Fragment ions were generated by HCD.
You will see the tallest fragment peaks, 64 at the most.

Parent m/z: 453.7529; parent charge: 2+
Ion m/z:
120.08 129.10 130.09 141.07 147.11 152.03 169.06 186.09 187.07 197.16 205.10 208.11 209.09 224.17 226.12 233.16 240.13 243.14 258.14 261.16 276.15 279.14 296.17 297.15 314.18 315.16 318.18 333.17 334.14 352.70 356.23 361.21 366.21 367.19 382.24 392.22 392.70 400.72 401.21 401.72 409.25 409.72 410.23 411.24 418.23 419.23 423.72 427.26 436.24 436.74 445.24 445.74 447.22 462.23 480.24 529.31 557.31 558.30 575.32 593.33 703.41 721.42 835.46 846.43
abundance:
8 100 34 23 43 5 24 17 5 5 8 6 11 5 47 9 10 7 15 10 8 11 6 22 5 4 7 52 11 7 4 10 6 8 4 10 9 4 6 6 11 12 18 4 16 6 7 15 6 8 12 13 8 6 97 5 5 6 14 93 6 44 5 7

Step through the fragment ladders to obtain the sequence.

For precursor m/z 453.7529 and charge 2+: neutral mass 905.491 Da.

Beginning at water plus a proton (19.018), read the y ions from the C-terminus:
y1 147.11: +128.09 = K
y2 276.15: +129.04 = E
y3 333.17: +57.02 = G
y4 480.24: +147.07 = F
y5 593.33: +113.09 = L/I
y6 721.42: +128.09 = K
y7 835.46: +114.04 = N
What is left from the last y ion to MH+: 71.04 = A

b series, N-terminal end first, starting from the mass of a proton (1.007):
b2 186.09: +185.08 = a gap consistent with A + N, or G + Q
b3 314.18: +128.09 = K
b4 427.26: +113.08 = L/I

matched_peptide = ANKLFGEK; calculated_mass = 905.497 Da. Telling L from I takes more than these masses.

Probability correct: 0.99
Peak labels: 120.08: imm(F) | 129.10: y1-H2O | 130.09: y1-NH3 | 147.11: y1 | 169.06: b2-NH3 | 186.09: b2 | 187.07: int(GE) | 205.10: int(FG) | 233.16: int(LF-CO) | 243.14: int(NK) | 258.14: y2-H2O | 261.16: int(LF) | 276.15: y2 | 296.17: b3-H2O | 297.15: b3-NH3 | 314.18: b3 | 318.18: int(LFG) | 333.17: y3 | 334.14: int(FGE) | 352.70: y6-NH3++ | 356.23: int(NKL) | 361.21: y6++ | 409.25: b4-H2O | 409.72: y7-NH3++ | 410.23: b4-NH3 | 418.23: y7++ | 427.26: b4 | 445.24: prec-NH3++ | 445.74: prec-NH3++ 13C | 447.22: int(LFGE) | 462.23: y4-H2O | 480.24: y4 | 557.31: b5-NH3 | 575.32: y5-H2O | 593.33: y5 | 703.41: y6-H2O | 721.42: y6 | 835.46: y7